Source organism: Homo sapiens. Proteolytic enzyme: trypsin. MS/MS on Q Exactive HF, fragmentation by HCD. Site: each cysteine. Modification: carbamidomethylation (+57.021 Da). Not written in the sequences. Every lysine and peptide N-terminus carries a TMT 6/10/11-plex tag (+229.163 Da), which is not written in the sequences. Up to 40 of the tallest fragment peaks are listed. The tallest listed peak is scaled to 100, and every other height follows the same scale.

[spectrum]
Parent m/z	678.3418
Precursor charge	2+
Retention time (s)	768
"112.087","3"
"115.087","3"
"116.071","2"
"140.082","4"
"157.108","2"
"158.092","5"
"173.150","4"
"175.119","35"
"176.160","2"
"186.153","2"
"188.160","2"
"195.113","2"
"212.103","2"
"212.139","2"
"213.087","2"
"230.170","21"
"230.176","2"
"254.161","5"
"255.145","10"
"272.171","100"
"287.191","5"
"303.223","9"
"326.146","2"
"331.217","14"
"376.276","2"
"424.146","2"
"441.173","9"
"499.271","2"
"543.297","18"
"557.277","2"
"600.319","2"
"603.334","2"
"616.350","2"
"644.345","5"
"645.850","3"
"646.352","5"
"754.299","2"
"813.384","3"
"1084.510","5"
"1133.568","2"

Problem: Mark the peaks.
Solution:
mz,ion
112.087,imm R-NH3
157.108,y1-H2O
158.092,y1-NH3
175.119,y1
212.103,int PN
213.087,int PD
230.170,whole tag
254.161,y2-H2O
255.145,y2-NH3
272.171,y2
303.223,a1
326.146,int PNN
331.217,b1
441.173,int PNND
543.297,b3
616.350,a4
644.345,b4
813.384,y7
1084.510,b8

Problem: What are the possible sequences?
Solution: TPDTPNNDPR
Reliability: confident, 99%

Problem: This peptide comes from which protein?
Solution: Serine/threonine-protein kinase N2 (PKN2, Q16513), residues 121 to 130.